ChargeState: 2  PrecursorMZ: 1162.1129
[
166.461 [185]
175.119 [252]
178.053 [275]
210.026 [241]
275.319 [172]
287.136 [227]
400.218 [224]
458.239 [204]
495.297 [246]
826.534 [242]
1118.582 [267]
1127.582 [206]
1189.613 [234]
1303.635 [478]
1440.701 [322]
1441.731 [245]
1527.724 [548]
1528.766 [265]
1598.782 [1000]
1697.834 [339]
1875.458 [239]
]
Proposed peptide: LLSQALVASHNAAAAEAMTIANR (probable, 90%)
Modified residues: none
Chemical formula: C98H167N31O32S
Monoisotopic mass: 2322.2114 Da
Precursor error: -0.1 ppm
Share of listed intensity explained: 65%
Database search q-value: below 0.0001
Protein's organism: Leishmania tarentolae
Neutral mass: 2322.211 Da
Residues whose order the peaks leave open: L1-L6, A13-N22
Peak assignments: {"y16": 1598.782, "y15": 1527.724, "y13": 1303.635, "y17": 1697.834, "y14": 1440.701, "y11": 1118.582, "y1": 175.119, "b5-18": 495.297, "y12": 1189.613, "int(SQA)": 287.136, "int(LSQA)": 400.218}

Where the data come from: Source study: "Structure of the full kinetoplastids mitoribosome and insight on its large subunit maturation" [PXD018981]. The study covers Leishmania tarentolae and Trypanosoma cruzi cruzi. Digestion of the proteins employed trypsin. Spectra were recorded on Q Exactive using HCD fragmentation.